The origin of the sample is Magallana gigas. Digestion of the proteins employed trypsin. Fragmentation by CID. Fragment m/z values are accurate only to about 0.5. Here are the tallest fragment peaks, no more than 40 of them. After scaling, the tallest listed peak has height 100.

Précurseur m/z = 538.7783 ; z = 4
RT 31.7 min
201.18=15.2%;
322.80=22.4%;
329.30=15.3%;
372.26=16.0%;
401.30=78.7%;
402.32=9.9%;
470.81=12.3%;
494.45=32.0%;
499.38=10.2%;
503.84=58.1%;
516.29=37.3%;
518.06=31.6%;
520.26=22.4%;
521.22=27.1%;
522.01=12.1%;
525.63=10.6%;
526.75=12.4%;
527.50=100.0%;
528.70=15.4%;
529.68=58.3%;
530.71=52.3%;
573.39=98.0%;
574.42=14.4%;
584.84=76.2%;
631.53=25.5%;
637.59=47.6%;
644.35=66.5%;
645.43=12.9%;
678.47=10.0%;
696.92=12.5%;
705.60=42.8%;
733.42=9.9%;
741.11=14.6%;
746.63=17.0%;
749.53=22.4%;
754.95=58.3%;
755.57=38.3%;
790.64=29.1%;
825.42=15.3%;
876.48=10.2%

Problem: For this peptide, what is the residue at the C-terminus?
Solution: R (arginine).

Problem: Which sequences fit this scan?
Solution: NQEPVEKDKEVLVAGDPER (almost certain, 99%)

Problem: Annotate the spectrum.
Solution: y3++ (201.18) | y6++ (322.80) | b3 (372.26) | y3 (401.30) | y3 13C (402.32) | b8++ or b12+++ (470.81) | b13+++ (503.84) | y4 (516.29) | b14+++ (527.50) | y5 (573.39) | y5 13C (574.42) | b16+++ (584.84) | y17+++ (637.59) | y6 (644.35) | y6 13C (645.43) | b12++ (705.60) | b13++ (754.95) | b14++ (790.64) | b7 (825.42) | b16++ (876.48)

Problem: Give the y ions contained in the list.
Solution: y3, y4, y5, y6 and y17.